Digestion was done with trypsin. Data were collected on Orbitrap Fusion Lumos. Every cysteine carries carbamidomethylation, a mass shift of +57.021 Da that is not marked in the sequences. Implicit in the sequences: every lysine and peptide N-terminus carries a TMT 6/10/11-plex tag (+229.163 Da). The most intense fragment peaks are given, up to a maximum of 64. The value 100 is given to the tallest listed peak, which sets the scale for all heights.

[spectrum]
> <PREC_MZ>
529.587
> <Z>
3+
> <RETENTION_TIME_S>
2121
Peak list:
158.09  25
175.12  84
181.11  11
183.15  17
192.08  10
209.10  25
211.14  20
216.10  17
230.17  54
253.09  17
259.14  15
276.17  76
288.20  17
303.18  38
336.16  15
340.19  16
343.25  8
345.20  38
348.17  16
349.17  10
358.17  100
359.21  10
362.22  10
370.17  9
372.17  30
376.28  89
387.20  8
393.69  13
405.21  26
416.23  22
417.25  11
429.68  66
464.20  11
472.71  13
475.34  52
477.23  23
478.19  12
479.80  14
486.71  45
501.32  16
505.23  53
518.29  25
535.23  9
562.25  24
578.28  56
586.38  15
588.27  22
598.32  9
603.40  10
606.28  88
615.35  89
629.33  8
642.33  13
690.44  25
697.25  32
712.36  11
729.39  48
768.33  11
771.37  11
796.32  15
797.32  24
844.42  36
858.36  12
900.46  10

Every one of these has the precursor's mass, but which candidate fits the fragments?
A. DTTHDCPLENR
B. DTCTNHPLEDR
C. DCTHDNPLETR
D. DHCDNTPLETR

DCTHDNPLETR, labeled C. b and y ions matched in the spectrum: 2 for A, 4 for B, 15 for C and 8 for D.

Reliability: almost certain
Peak labels: [(158.09, "y1-17"), (175.12, "y1"), (183.15, "int(PL-28)"), (211.14, "int(PL)"), (230.17, "cleaved tag"), (253.09, "int(HD)"), (259.14, "y2-17"), (276.17, "y2"), (340.19, "int(PLE)"), (345.20, "b1"), (372.17, "b4^2"), (387.20, "y3-18"), (405.21, "y3"), (429.68, "b5^2"), (477.23, "a2"), (478.19, "b6-17^2"), (486.71, "b6^2"), (505.23, "b2"), (518.29, "y4"), (535.23, "b7^2"), (578.28, "a3"), (588.27, "b3-18"), (598.32, "y5-17"), (606.28, "b3"), (615.35, "y5"), (712.36, "y6-17"), (729.39, "y6"), (844.42, "y7"), (858.36, "b5")]